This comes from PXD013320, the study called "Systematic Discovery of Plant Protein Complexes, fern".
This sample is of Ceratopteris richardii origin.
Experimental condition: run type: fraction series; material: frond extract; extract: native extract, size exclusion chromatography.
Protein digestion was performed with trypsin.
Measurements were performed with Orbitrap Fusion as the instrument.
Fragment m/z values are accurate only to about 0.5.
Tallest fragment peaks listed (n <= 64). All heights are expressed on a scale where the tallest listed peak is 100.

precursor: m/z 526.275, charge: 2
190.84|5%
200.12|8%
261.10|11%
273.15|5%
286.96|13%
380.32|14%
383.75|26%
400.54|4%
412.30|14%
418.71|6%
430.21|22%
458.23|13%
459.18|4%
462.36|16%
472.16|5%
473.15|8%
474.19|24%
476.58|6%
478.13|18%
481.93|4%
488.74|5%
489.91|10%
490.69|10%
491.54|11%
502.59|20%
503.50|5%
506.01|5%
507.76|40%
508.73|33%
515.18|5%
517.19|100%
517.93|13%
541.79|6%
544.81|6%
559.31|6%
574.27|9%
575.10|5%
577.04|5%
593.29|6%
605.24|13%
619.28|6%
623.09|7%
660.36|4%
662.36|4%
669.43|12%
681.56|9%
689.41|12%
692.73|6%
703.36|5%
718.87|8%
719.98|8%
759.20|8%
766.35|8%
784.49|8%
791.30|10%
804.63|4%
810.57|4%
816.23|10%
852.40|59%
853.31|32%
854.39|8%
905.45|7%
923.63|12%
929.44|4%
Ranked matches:
  AKYDALENK, 0.99
Formula: C46H74N12O16
Intensity explained: 35%
Residues whose order the peaks leave open: A5-L6
Explained peaks: 261.10 is y2; 574.27 is y5; 689.41 is y6; 852.40 is y7; 490.69 is y8++; 200.12 is b2; 478.13 is b4; 662.36 is b6; 791.30 is b7; 905.45 is b8; 517.19 is precursor-H2O++; 853.31 is y7 isotope